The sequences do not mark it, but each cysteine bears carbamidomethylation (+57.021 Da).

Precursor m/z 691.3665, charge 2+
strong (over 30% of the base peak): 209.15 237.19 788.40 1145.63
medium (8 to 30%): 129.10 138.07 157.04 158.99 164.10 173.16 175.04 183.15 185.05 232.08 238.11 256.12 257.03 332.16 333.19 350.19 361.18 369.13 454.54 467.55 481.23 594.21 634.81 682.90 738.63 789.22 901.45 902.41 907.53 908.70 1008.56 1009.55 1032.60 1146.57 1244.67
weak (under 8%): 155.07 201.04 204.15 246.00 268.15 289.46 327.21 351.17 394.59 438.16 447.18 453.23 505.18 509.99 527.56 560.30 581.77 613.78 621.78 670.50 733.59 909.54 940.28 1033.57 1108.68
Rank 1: HVIMLPSGADSVR - firm
Mods: none | Elemental formula: C59H100N18O18S | Monoisotopic mass: 1380.7184 Da | Precursor mass error: +0.1 ppm | Matched intensity: 57% | Bonds covered: 8 of 12 | Measured neutral mass: 1380.718 Da | Order not shown by the fragments: P6-D10
Ion assignments:
209.15  a2
1145.63  y11
237.19  b2
788.40  y8
350.19  b3
1146.57  y11 M+1
1032.60  y10
157.04  y1-18
332.16  b3-18
256.12  y2-18
361.18  y3
175.04  y1
901.45  y9
789.22  y8 M+1
481.23  b4
1244.67  y12
594.21  b5
453.23  a4
1033.57  y10 M+1
351.17  b3 M+1
1108.68  b11
613.78  y12-18^2+

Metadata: The sample was sourced from Mycolicibacterium smegmatis. Conditions of this sample: material: whole cells; medium: Middlebrook 7H9; time: mid-exponential phase (OD600 0.8); genotype: nagA deletion mutant. Enzymatic digestion was performed using trypsin. Analysis was carried out on Orbitrap Fusion. MS2 resolution: low (0.5 m/z tolerance).